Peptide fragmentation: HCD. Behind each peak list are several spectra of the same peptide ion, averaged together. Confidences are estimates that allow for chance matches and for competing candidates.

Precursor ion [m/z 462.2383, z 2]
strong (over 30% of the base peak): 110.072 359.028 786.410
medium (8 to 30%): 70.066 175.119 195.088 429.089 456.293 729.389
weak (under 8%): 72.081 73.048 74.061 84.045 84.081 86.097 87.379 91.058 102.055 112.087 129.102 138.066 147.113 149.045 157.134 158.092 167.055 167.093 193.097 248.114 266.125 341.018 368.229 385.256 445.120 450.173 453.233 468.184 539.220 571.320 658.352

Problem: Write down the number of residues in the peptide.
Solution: Its length is 9 residues.

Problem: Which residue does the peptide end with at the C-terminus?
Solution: R, arginine.

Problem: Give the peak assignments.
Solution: immonium P = 70.066 | immonium L/I = 86.097 | immonium H = 110.072 | immonium R-NH3 = 112.087 | y1-NH3 = 158.092 | a2 = 167.093 | y1 = 175.119 | b2 = 195.088 | b3-H2O = 248.114 | b3 = 266.125 | y3-NH3 = 368.229 | y3 = 385.256 | b5-H2O = 450.173 | p-H2O^2 = 453.233 | y4 = 456.293 | b5 = 468.184 | b6 = 539.220 | y5 = 571.320 | y6 = 658.352 | y7 = 729.389 | y8 = 786.410

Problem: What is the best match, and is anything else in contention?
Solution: HGASDAPLR
P(correct): 0.99

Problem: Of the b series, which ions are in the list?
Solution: b2, b3, b5 and b6.